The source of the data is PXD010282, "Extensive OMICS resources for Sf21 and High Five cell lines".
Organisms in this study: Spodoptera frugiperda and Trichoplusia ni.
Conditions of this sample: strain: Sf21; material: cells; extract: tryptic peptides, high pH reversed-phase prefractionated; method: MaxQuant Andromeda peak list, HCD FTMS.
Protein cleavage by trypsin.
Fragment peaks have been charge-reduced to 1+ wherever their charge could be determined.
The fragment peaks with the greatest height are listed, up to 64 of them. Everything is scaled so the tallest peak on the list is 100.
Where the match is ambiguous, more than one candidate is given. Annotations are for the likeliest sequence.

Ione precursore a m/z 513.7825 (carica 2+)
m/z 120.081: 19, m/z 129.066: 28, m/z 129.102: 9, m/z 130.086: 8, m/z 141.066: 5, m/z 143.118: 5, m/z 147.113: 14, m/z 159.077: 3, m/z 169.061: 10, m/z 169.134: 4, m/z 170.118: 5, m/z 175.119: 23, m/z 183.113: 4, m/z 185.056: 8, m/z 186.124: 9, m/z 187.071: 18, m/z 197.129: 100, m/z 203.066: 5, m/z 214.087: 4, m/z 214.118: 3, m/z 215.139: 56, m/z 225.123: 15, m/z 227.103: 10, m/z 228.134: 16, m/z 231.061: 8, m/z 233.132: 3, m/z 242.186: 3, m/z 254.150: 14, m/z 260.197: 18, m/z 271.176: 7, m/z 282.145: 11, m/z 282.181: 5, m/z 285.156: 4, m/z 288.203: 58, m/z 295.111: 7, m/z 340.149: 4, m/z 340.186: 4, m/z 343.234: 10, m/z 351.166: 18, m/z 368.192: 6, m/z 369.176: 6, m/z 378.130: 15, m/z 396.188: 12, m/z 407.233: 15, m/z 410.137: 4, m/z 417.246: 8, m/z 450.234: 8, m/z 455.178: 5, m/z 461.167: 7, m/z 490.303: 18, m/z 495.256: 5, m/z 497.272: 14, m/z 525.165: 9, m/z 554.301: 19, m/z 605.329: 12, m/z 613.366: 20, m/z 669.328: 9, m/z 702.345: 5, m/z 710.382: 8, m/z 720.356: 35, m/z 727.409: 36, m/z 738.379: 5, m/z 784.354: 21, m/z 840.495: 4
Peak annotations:
159.077 a2
169.061 b2-H2O
175.119 y1
187.071 b2
271.176 y2-NH3
282.145 b3-H2O
285.156 internal GLN
288.203 y2
340.186 internal PEI
396.188 b4-H2O
417.246 y3
495.256 b5-H2O
497.272 y4-NH3
613.366 y5
710.382 y6-NH3
727.409 y6
840.495 y7
Peptide: EGLNVPEIR
Est. probability: 99%
Other possibilities: n/a
Chemical formula: C44H75N13O15
Monoisotopic mass: 1025.5506 Da
Error: -0.1 ppm
Cleavages seen: 6 of 8
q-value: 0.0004
Order not fixed by the main ion series: E1-G2, V5-P6